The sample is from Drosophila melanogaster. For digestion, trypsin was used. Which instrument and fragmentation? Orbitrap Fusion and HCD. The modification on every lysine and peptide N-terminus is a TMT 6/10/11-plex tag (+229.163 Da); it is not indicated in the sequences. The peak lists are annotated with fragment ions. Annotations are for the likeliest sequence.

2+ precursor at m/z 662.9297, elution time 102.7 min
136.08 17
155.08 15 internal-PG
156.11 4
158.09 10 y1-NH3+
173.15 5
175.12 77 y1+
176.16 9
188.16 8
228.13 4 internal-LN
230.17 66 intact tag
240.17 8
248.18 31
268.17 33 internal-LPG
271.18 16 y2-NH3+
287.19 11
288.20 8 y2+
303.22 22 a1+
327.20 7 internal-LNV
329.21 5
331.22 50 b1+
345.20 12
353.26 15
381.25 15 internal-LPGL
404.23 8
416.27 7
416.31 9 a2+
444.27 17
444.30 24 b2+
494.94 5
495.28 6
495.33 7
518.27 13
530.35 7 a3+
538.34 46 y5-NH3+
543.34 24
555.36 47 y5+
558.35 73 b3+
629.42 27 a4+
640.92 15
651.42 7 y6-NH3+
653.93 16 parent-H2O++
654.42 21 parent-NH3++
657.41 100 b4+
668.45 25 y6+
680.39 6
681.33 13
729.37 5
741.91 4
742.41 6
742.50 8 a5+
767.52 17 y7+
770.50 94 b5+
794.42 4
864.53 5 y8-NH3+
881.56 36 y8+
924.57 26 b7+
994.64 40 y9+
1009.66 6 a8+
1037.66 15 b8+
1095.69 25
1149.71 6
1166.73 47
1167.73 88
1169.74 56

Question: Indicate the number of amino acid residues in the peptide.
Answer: Length: 10 residues.

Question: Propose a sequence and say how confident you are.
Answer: TLNVLPGLIR (high, 99%)

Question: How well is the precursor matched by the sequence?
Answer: The deviation from the calculated m/z of 662.9293 is +0.6 ppm.